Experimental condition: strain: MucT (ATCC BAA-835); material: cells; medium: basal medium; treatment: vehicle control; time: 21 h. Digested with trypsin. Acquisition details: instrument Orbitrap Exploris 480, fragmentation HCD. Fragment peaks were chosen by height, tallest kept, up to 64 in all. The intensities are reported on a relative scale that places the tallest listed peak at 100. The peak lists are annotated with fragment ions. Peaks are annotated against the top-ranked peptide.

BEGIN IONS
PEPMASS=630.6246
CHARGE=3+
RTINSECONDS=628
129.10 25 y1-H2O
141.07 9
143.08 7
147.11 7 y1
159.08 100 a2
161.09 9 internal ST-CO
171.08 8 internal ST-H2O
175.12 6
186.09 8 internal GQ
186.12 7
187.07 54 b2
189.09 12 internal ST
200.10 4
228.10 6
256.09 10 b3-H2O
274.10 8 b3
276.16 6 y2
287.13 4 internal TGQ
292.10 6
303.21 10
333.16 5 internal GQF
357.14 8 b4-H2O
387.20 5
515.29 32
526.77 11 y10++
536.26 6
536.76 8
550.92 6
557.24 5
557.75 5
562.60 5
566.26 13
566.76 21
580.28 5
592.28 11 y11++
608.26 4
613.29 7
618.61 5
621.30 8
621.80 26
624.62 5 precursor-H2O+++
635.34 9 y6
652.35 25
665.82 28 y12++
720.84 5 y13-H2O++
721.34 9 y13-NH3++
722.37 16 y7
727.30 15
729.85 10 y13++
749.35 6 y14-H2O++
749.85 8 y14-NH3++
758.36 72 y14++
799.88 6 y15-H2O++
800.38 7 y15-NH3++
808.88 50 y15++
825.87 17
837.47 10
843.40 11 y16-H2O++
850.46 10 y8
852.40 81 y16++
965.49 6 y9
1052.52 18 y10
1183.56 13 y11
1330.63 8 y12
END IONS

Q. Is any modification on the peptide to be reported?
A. No reportable modification.

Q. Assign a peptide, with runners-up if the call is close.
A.
  DASTGQFMSDKSSGSKEK	probable